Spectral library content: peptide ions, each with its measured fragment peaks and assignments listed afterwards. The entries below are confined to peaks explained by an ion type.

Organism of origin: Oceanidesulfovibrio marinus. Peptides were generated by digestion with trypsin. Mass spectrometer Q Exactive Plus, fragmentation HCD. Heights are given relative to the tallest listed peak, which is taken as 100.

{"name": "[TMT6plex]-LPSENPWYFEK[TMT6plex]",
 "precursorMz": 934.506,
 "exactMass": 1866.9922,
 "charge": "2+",
 "peaks": [[230.170,63.0,"intact tag"],[315.259,35.8,"a1"],[343.254,100.0,"b1"],[376.275,55.3,"y1"],[440.307,3.3,"b2"],[505.316,4.4,"y2"],[652.387,6.7,"y3"],[656.382,4.2,"b4"],[770.424,7.4,"b5"],[815.448,5.7,"y4"],[1098.581,8.2,"y6"],[1525.762,9.5,"y10"]]}
Confidence: high

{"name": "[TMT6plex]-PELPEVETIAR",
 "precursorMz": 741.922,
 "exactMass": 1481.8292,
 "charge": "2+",
 "peaks": [[102.055,4.3,"E immonium"],[158.092,5.6,"y1-NH3"],[175.119,48.5,"y1"],[229.129,10.7,"y2-NH3"],[230.170,100.0,"intact tag"],[456.265,47.6,"b2"],[460.287,20.5,"y4"],[541.354,7.5,"a3"],[569.349,38.1,"b3"],[688.397,10.1,"y6"],[732.919,9.1,"precursor-H2O++"],[733.422,10.8,"precursor-H2O++ 13C"],[795.445,18.0,"b5"],[894.511,6.2,"b6"],[914.493,36.2,"y8"],[1023.556,11.9,"b7"],[1027.579,14.8,"y9"],[1124.601,7.2,"b8"]]}
Confidence: high

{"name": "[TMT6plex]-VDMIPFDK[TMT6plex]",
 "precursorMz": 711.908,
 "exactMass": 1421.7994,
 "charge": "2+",
 "peaks": [[120.081,23.9,"F immonium"],[230.170,100.0,"intact tag"],[301.243,9.1,"a1"],[329.238,15.6,"b1"],[376.275,69.4,"y1"],[444.265,31.5,"b2"],[491.302,8.8,"y2"],[575.306,31.5,"b3"],[621.345,11.1,"y3-NH3"],[688.390,35.6,"b4"],[735.423,53.1,"y4"],[979.548,9.2,"y6"],[1047.531,10.9,"b7"],[1094.580,6.5,"y7"]]}
Confidence: high

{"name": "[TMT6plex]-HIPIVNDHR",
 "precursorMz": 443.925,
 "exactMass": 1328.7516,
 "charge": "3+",
 "peaks": [[110.071,20.4,"H immonium"],[112.087,3.9,"R-NH3 immonium"],[158.092,4.3,"y1-NH3"],[175.119,41.4,"y1"],[183.149,52.9,"IP-CO internal"],[184.118,4.0,"b1++"],[211.144,17.2,"IP internal"],[230.170,33.4,"intact tag"],[240.660,10.5,"b2++"],[289.186,30.5,"b3++"],[294.166,7.2,"y2-H2O"],[310.212,3.4,"PIV internal"],[312.177,99.4,"y2"],[320.661,4.7,"y5++"],[339.233,10.9,"a1"],[345.728,8.9,"b4++"],[367.228,100.0,"b1"],[425.729,11.1,"y7++"],[427.203,3.1,"y3"],[452.317,8.4,"a2"],[480.312,96.4,"b2"],[524.220,3.5,"y4-NH3"],[539.281,3.7,"PIVND internal"],[541.246,23.2,"y4"],[623.289,3.5,"y5-NH3"],[640.315,45.6,"y5"],[690.448,8.8,"b4"],[753.397,10.3,"y6"],[850.454,10.6,"y7"]]}
Confidence: high

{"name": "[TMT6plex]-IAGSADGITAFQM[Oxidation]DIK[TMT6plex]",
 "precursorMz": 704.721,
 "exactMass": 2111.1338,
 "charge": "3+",
 "peaks": [[101.071,7.8,"Q immonium"],[120.081,43.9,"F immonium"],[230.170,26.8,"intact tag"],[343.254,12.8,"b1"],[376.275,100.0,"y1"],[431.238,15.1,"y5-H2O++"],[489.359,43.0,"y2"],[558.345,12.2,"b4"],[604.386,35.1,"y3"],[629.381,14.5,"b5"],[687.426,22.4,"y4-CH4SO"],[744.409,24.8,"b6"],[751.421,25.6,"y4"],[801.430,64.9,"b7"],[862.455,6.1,"y5-NH3"],[879.480,14.1,"y5"],[886.521,8.7,"a8"],[914.518,29.3,"b8"],[962.550,9.1,"y6-CH4SO"],[997.553,7.4,"b9-H2O"],[1015.563,13.6,"b9"],[1026.544,8.9,"y6"],[1068.588,6.3,"b10-H2O"],[1086.599,10.3,"b10"],[1233.669,6.3,"b11"]]}
Confidence: high